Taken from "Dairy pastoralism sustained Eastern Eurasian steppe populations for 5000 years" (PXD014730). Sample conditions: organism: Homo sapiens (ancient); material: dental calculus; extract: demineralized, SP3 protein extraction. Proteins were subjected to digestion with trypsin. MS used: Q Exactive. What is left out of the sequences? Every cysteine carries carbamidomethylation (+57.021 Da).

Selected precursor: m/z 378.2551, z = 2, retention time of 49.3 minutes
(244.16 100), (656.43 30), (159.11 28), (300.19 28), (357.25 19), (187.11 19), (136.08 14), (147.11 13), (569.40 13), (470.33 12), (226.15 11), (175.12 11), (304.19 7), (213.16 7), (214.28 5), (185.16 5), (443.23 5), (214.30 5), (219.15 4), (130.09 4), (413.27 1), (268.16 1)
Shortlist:
* VSLVLPK (possible)
* VSVILPK (unlikely)
* VSVIIPK (unlikely)
Matched peaks (best match): 130.09 y1-NH3 | 147.11 y1 | 159.11 a2 | 185.16 internal LV-CO | 187.11 b2 | 213.16 internal LV | 226.15 y2-H2O | 244.16 y2 | 300.19 b3 | 357.25 y3 | 413.27 internal SLVL | 569.40 y5 | 656.43 y6